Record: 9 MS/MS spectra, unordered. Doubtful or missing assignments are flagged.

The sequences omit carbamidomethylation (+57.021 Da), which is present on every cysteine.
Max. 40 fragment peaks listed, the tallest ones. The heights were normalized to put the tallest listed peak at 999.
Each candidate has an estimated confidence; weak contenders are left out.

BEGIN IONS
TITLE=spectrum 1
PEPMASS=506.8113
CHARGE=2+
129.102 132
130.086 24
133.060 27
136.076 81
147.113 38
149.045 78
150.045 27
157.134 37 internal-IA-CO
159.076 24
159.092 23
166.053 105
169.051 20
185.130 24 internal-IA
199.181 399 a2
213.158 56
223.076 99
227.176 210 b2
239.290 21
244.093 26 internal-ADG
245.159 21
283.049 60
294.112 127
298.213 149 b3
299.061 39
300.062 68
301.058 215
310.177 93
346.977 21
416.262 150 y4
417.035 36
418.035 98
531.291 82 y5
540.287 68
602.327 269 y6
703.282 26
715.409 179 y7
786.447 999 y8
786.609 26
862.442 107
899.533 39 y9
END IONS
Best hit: IIALADGALR
Reliability: almost certain, 98%
Formula: C45H81N13O13
Source protein: Transporter (LOC113508322, A0A7E5X354)
Protein's organism: Trichoplusia ni
Residues whose order the peaks leave open: G7-R10

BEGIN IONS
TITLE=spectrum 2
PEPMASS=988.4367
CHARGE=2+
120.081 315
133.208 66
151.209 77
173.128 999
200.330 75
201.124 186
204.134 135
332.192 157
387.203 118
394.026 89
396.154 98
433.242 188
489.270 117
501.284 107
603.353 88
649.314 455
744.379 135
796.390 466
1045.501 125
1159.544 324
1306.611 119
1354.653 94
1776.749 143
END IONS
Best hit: no peptide assigned

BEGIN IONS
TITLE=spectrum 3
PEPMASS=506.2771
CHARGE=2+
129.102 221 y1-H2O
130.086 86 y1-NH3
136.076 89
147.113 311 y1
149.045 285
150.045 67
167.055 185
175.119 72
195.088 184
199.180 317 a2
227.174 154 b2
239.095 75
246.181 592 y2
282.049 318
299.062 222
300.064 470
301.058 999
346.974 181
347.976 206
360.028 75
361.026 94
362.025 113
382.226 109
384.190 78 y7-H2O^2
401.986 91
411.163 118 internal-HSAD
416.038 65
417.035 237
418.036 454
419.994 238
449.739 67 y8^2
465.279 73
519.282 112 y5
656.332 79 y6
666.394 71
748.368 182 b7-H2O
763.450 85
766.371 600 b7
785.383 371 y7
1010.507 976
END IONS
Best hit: LLEHSADVK
Reliability: highly likely, 95%
Formula: C44H74N12O15
Source protein: Zinc finger HIT domain-containing protein 3 (LOC113498628, A0A7E5W1M5)
Protein's organism: Trichoplusia ni
Residues whose order the peaks leave open: S5-D7

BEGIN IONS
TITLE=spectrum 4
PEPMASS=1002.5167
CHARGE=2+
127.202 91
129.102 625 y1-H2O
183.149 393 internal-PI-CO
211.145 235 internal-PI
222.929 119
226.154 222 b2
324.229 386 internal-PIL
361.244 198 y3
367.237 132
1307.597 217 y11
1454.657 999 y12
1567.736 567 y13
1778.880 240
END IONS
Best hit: PKPILFDEESEEEVTLK with an M+1 precursor
Reliability: highly likely, 90%
Formula: C90H143N19O32
Residues whose order the peaks leave open: P1-K2, P3-I4, D7-V14, T15-K17

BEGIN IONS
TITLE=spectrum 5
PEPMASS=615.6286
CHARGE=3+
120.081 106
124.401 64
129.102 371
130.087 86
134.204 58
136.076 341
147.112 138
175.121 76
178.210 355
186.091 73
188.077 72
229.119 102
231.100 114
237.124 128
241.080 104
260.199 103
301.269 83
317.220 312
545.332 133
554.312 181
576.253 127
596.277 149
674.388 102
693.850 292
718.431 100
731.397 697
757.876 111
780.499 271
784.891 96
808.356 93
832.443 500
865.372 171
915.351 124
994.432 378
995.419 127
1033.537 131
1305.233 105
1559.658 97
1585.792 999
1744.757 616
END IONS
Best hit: no confident match

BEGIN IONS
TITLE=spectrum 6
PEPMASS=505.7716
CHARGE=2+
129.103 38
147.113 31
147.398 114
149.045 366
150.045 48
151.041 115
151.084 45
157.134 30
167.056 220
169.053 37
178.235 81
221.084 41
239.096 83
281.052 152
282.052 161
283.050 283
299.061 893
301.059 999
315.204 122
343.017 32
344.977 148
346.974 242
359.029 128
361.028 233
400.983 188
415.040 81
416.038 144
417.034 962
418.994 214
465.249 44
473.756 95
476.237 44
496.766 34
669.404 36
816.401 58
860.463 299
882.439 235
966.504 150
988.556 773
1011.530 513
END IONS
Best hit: no peptide assigned

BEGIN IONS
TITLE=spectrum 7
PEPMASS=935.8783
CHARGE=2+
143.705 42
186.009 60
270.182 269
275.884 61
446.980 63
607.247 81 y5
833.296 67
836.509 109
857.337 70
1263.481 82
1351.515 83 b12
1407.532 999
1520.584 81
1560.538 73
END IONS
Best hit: NKTDDDDDTMLSDEEK
Reliability: about even, 60%

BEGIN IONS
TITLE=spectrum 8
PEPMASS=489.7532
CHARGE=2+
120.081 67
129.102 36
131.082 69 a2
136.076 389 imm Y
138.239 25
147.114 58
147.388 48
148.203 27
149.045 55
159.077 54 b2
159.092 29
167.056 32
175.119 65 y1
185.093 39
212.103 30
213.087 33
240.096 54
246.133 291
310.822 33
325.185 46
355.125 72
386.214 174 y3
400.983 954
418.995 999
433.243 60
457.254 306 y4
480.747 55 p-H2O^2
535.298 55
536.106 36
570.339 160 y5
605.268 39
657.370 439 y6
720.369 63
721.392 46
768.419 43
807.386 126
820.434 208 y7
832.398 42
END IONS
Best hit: SAYSLAPNR
Reliability: highly likely, 95%
Formula: C42H67N13O14
Residues whose order the peaks leave open: S1-A2, P7-N8

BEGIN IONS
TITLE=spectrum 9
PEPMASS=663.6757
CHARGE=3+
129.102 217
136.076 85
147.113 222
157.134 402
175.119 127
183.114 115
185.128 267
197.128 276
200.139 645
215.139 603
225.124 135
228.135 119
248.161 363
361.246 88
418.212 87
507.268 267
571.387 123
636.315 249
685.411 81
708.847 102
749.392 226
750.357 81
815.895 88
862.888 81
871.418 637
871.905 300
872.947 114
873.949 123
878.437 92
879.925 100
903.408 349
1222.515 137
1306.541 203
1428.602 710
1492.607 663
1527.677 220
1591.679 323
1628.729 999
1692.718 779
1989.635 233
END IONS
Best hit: no confident match

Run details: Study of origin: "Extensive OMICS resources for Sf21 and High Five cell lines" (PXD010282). Organisms in this study: Spodoptera frugiperda and Trichoplusia ni. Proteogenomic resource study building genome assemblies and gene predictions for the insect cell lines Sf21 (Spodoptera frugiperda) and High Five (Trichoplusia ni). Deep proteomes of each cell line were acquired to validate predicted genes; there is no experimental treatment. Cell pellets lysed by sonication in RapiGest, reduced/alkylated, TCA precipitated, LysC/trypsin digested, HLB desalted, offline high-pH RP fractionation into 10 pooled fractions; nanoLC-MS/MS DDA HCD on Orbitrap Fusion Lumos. Peptides were produced with trypsin as the protease. The software merged each recognised isotope cluster into one peak at charge 1.